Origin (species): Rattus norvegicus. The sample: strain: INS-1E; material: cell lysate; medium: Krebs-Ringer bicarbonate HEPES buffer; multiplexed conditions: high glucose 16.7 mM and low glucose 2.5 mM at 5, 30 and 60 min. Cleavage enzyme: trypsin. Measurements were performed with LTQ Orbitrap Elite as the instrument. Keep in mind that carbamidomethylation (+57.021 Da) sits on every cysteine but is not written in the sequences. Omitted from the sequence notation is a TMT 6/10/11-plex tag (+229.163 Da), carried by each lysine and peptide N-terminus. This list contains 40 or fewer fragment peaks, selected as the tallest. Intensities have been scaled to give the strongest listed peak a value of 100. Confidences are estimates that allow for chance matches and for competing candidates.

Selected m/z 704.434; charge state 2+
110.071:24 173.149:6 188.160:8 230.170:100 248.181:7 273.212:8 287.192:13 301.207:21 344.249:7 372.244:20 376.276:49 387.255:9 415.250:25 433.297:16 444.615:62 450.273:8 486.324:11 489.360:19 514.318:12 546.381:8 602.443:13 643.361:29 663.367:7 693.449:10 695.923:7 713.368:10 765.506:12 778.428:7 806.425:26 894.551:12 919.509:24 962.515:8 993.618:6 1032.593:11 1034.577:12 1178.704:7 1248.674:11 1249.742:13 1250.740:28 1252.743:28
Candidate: GQVEYLLK (99%)
Calculated mass: 1406.8539 Da
Backbone bonds with an ion: 7 of 7
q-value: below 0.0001
Protein: Cbx5 protein (Cbx5, B2RYU7)
Position in protein: 33-40
Order taken from the database: none
Fragment matches:
- 376.276: y1
- 489.360: y2
- 602.443: y3
- 765.506: y4
- 894.551: y5
- 993.618: y6
- 287.192: b1
- 415.250: b2
- 514.318: b3
- 643.361: b4
- 806.425: b5
- 919.509: b6
- 1032.593: b7
- 387.255: a2
- 486.324: a3
- 778.428: a5
- 695.923: prec-NH3 2+
- 230.170: intact tag